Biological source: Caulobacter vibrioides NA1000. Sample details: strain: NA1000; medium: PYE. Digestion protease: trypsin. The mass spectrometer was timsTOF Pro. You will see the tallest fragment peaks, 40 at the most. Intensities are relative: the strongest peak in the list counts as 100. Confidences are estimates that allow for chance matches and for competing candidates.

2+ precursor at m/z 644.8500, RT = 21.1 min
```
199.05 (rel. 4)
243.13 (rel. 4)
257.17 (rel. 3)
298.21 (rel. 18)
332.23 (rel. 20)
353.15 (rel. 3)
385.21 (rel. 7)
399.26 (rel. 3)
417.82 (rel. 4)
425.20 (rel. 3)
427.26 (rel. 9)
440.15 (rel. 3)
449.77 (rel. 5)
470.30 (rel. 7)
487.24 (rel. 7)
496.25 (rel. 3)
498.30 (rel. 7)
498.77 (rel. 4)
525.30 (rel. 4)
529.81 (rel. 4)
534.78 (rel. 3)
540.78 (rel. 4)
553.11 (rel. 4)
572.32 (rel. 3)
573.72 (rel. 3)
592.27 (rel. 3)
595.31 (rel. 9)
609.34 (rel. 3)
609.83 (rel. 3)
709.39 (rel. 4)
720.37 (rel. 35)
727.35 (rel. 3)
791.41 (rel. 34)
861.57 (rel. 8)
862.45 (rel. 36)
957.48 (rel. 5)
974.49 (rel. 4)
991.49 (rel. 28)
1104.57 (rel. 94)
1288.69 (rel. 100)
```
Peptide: AILEAAC(cam)EVK(cam)K
Confidence: 70%
Lower-ranked matches: AILEAAC(cam)EVKK(cam) (5%)
Interpreted peaks under the best match: b_3 (298.21), y_2 (332.23), int LEAA (385.21), a_4 (399.26), b_4 (427.26), a_5 (470.30), y_8-H2O^2 (487.24), y_8^2 (496.25), b_5 (498.30), y_10^2 (609.34), y_5 (720.37), y_6 (791.41), y_7 (862.45), b_9 (957.48), y_8 (991.49), y_9 (1104.57), precursor (1288.69)